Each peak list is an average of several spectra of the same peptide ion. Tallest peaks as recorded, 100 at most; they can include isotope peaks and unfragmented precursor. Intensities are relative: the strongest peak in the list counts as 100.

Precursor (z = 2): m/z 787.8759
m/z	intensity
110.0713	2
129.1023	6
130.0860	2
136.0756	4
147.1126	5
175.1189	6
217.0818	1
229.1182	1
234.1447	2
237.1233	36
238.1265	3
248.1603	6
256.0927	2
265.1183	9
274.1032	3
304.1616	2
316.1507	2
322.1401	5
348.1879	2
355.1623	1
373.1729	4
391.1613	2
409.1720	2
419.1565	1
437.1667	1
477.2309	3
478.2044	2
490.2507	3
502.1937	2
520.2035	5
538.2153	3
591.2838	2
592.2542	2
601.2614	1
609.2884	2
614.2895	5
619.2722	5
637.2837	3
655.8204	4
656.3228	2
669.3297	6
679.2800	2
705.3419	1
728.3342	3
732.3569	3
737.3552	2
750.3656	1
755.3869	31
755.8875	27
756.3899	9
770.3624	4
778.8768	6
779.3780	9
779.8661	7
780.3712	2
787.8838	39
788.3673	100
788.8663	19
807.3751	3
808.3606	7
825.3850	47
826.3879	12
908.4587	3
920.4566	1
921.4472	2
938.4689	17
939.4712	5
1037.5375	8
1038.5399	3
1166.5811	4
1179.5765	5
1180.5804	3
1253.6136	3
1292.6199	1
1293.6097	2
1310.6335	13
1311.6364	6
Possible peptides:
- TYGSEVLPNHENSK, 99%
Modifications: none
Chemical formula: C67H103N19O25
Calculated monoisotopic mass: 1573.7372 Da
Explained intensity: 58%
Species: Escherichia coli
Residues the ladder does not order: none
Fragment assignments:
825.3850	y7
787.8838	precursor^2
237.1233	a2
938.4689	y8
1310.6335	y12
826.3879	y7 isotope
265.1183	b2
779.3780	precursor-H2O^2 isotope
1037.5375	y9
808.3606	y7-NH3
1311.6364	y12 isotope
778.8768	precursor-H2O^2
129.1023	y1-H2O
614.2895	y5
520.2035	b5-H2O
619.2722	b6-H2O
939.4712	y8 isotope
147.1126	y1
322.1401	b3
136.0756	immonium Y
655.8204	y12^2
373.1729	internal GSEV
1166.5811	y10
274.1032	internal GSE
807.3751	y7-H2O
637.2837	b6
1038.5399	y9 isotope
538.2153	b5
1253.6136	y11
732.3569	b7-H2O
238.1265	a2 isotope
477.2309	y4
728.3342	y6
737.3552	y13^2
348.1879	y3
256.0927	internal GSE-H2O
478.2044	internal PNHE
921.4472	y8-NH3
592.2542	internal PNHEN
130.0860	y1-NH3
1293.6097	y12-NH3
110.0713	immonium H
391.1613	b4-H2O
609.2884	a6
234.1447	y2
656.3228	y12^2 isotope
409.1720	b4
316.1507	internal SEV
679.2800	internal PNHENS
217.0818	internal SE
1292.6199	y12-H2O
920.4566	y8-H2O
750.3656	b7
229.1182	internal EV
437.1667	internal YGSE

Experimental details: The sample was prepared from Escherichia coli. Precursors were fragmented using HCD.